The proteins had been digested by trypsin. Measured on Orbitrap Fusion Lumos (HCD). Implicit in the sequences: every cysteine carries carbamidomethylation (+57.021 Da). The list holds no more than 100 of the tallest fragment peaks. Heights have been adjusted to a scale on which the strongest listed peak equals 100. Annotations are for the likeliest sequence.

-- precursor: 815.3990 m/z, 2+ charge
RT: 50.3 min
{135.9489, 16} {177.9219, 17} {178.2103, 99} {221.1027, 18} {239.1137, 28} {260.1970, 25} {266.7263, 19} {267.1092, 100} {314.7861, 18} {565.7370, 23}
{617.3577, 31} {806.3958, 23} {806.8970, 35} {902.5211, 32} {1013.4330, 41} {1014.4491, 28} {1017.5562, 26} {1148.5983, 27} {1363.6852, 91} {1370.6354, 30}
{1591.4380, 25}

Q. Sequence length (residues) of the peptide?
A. The peptide is 13 residues long.

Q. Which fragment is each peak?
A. y2 = 260.1970 | y4 = 617.3577 | y7 = 902.5211 | y8 = 1017.5562 | y9 = 1148.5983 | y11 = 1363.6852 | b2 = 267.1092 | b9 = 1013.4330 | a2 = 239.1137 | prec-H2O(2+) = 806.3958 | prec-H2O(2+) iso1 = 806.8970

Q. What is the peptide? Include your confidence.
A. HESQMDSVVK[+114.0429]DLK [95%]

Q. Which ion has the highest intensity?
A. For m/z 267.1092, the assignment is b2: the first 2 residues (HE), charge 1+.